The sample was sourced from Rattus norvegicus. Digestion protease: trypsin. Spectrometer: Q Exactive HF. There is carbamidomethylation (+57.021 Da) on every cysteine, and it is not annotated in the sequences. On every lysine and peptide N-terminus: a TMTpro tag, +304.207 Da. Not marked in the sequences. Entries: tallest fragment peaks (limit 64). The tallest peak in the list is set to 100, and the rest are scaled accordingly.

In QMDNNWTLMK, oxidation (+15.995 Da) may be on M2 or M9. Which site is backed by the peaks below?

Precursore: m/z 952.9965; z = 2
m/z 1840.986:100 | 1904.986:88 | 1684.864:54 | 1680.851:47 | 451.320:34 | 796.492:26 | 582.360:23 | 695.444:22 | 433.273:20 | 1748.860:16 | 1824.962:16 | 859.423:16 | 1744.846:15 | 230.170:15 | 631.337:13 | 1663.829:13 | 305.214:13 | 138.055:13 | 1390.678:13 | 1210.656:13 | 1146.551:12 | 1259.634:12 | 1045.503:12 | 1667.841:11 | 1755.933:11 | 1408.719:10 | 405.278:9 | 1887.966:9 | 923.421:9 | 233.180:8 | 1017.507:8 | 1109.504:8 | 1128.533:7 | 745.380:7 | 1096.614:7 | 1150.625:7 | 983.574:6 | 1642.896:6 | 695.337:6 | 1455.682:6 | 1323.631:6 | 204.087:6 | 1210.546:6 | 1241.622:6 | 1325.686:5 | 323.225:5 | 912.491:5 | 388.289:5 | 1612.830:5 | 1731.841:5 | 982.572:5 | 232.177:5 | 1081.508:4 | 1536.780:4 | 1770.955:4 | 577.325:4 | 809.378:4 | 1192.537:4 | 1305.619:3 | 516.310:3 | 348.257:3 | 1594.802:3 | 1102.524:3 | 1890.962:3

On the basis of y2 at 582.360, y3 at 695.444 and y4 at 796.492, the site that fits is M2, not M9. The residue carrying it is M2: QM(ox)DNNWTLMK.

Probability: 99%
Fragment matches: 305.21 -> cleaved tag, 405.28 -> a1, 433.27 -> b1, 451.32 -> y1, 516.31 -> b2-CH4SO, 582.36 -> y2, 631.34 -> b3-CH4SO, 695.34 -> b3, 695.44 -> y3, 745.38 -> b4-CH4SO, 796.49 -> y4, 809.38 -> b4, 859.42 -> b5-CH4SO, 923.42 -> b5, 982.57 -> y5, 1045.50 -> b6-CH4SO, 1081.51 -> a6, 1096.61 -> y6, 1109.50 -> b6, 1146.55 -> b7-CH4SO, 1192.54 -> b7-H2O, 1210.55 -> b7, 1210.66 -> y7, 1259.63 -> b8-CH4SO, 1305.62 -> b8-H2O, 1323.63 -> b8, 1325.69 -> y8, 1390.68 -> b9-CH4SO, 1408.72 -> y9-CH4SO, 1455.68 -> y9-NH3, 1904.99 -> precursor